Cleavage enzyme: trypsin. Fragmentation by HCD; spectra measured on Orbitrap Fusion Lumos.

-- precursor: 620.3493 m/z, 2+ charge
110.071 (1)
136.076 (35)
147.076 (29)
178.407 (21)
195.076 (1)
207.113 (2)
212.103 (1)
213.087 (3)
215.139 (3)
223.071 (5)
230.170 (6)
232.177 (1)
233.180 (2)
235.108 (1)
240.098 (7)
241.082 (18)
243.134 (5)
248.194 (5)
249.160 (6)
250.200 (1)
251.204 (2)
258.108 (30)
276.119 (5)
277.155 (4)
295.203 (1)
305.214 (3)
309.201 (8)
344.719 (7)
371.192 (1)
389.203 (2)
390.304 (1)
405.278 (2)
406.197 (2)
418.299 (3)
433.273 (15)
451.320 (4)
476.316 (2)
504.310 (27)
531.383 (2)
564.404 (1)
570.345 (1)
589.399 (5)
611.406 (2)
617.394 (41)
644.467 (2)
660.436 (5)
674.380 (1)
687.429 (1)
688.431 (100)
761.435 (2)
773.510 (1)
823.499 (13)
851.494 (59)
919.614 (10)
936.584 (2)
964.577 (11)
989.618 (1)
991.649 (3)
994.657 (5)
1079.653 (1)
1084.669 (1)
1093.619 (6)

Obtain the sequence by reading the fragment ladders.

The neutral mass of the precursor (m/z 620.3493, 2+) is 1238.684 Da.

y series, read from the C-terminus, beginning at water plus a proton (19.018):
y1 147.076: +128.058 = Q
y2 276.119: +129.043 = E
y3 389.203: +113.084 = L/I
The whole peptide (MH+) lies 850.49 above the last y ion, matching a gap that this step does not resolve

The b ladder begins at 1.007 (a proton) and is read from the N-terminus:
b1 433.273: +432.266 = Q with the terminal +304.21
b2 504.310: +71.037 = A
b3 617.394: +113.084 = L/I
b4 688.431: +71.037 = A
b5 851.494: +163.063 = Y
b6 964.577: +113.083 = L/I
b7 1093.619: +129.042 = E
End of the b ladder to MH+ - H2O: 128.06 = Q

The peptide [+304.2071]-QALAYLEQ is the match, with a theoretical mass of 1238.683 Da. Caveat: nothing in these steps tells L from I.

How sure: 99%
Assigned peaks: 136.076 [imm(Y)], 147.076 [y1], 207.113 [int AY-CO], 215.139 [int LE-CO], 235.108 [int AY], 243.134 [int LE], 249.160 [int YL-CO], 258.108 [y2-H2O], 276.119 [y2], 277.155 [int YL], 305.214 [tag ion], 371.192 [y3-H2O], 389.203 [y3], 405.278 [a1], 406.197 [int YLE], 433.273 [b1], 476.316 [a2], 504.310 [b2], 589.399 [a3], 617.394 [b3], 660.436 [a4], 688.431 [b4], 823.499 [a5], 851.494 [b5], 936.584 [a6], 964.577 [b6], 1093.619 [b7]